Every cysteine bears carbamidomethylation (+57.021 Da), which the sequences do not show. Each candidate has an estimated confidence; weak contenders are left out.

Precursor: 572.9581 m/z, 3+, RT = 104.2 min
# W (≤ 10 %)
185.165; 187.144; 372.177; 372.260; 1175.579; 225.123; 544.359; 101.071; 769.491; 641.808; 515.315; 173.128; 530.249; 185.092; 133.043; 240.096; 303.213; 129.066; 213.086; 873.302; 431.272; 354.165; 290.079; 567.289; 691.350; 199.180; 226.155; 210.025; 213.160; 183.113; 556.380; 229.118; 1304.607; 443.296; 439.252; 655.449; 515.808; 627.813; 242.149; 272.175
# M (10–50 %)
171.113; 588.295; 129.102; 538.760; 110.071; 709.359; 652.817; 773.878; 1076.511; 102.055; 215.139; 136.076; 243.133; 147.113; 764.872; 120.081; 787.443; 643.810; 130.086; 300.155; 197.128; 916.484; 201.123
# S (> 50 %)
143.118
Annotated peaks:
- 143.118: a2
- 171.113: b2
- 588.295: y9^2+
- 129.102: y1-H2O
- 538.760: y8^2+
- 709.359: y11^2+
- 652.817: y10^2+
- 773.878: y12^2+
- 1076.511: y8
- 102.055: imm(E)
- 215.139: internal LE-CO
- 243.133: internal LE
- 147.113: y1
- 764.872: y12-H2O^2+
- 787.443: y6
- 643.810: y10-H2O^2+
- 130.086: y1-NH3
- 300.155: b3
- 916.484: y7
- 201.123: internal EV-CO
- 372.177: internal ELE
- 1175.579: y9
- 225.123: internal LE-H2O
- 544.359: y4
- 101.071: imm(Q)
- 530.249: y8-NH3^2+
- 133.043: imm(C(cam))
- 303.213: y2
- 431.272: y3
- 354.165: internal ELE-H2O
- 290.079: internal CE
- 229.118: internal EV
- 242.149: internal LQ
Proposed peptides:
1. GLELEVCENELQRK [99%]
Calculated monoisotopic mass: 1715.8512 Da | Error: +0.7 ppm | Explained intensity: 72% | From protein: Leucine zipper putative tumor suppressor 1 (LZTS1, Q9Y250) | Residues: 444-457 | Organism: Homo sapiens | Observed mass: 1715.852 Da

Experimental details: Organism of origin: Homo sapiens. Sample details: material: brain; extract: sarkosyl-insoluble fraction; clinical group: Parkinson's disease; method: label-free LC-MS/MS, Q Exactive Plus. The enzyme used for digestion was trypsin. The peptide ions were fragmented by HCD.